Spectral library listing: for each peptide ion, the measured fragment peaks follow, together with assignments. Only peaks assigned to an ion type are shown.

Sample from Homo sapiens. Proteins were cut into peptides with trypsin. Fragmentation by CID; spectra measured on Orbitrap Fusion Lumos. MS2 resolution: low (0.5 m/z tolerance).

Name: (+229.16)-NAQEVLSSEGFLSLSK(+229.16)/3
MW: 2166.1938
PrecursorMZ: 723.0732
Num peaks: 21
376.31 81 y1
377.32 19 y1 iso1
463.40 100 y2
464.37 26 y2 iso1
576.51 23 y3
577.51 9 y3 iso1
622.80 16 b10²⁺
645.51 5 y4-H2O
663.55 25 y4
664.51 13 y4 iso1
696.76 52 b11²⁺
752.92 22 b12²⁺
771.54 11 b5
772.51 7 b5 iso1
776.54 5 y5
844.01 26 b14-H2O²⁺
884.55 17 b6
885.60 12 b6 iso1
896.44 21 b15²⁺
971.63 5 b7
1187.74 4 b9
Confidence in the match: 99%

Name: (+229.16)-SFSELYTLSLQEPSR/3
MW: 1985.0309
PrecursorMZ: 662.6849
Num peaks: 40
359.24 32 y3
465.34 3 y8²⁺
470.26 3 y4-H2O
478.75 12 b6²⁺
488.33 54 y4
489.35 3 y4 iso1
520.41 32 b7-H2O²⁺
529.34 28 b7²⁺
576.97 100 b8-H2O²⁺
585.93 20 b8²⁺
588.42 3 y10-H2O²⁺
597.38 3 y10²⁺
599.32 3 y5-NH3
616.40 65 y5
617.45 5 y5 iso1
620.46 51 b9-H2O²⁺
629.42 43 b9²⁺
653.85 7 y11²⁺
677.03 57 b10-H2O²⁺
680.42 7 b4
685.94 6 b10²⁺
729.47 28 y6
730.49 4 y6 iso1
741.00 5 b11-H2O²⁺
750.02 6 b11²⁺
793.53 18 b5
798.50 3 y7-H2O
799.52 5 y7-NH3
805.67 8 b12-H2O²⁺
814.59 54 b12²⁺
816.49 59 y7
817.54 6 y7 iso1
929.58 8 y8
956.58 23 b6
1030.65 6 y9
1039.63 11 b7-H2O
1057.63 9 b7
1170.75 9 b8
1239.73 8 b9-H2O
1370.87 2 b10
Confidence in the match: 99%

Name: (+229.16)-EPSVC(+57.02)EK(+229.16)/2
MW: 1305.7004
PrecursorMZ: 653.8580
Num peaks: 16
331.26 20 a1
359.25 40 b1
376.28 10 y1
474.79 10 y6²⁺
505.39 4 y2
543.34 3 b3
642.46 5 b4
645.01 20 precursor-H2O²⁺
665.48 10 y3
764.44 3 y4
802.48 3 b5
851.53 4 y5
930.58 3 y6-H2O
931.51 8 b6
948.62 100 y6
949.53 7 y6 iso1
Confidence in the match: 99%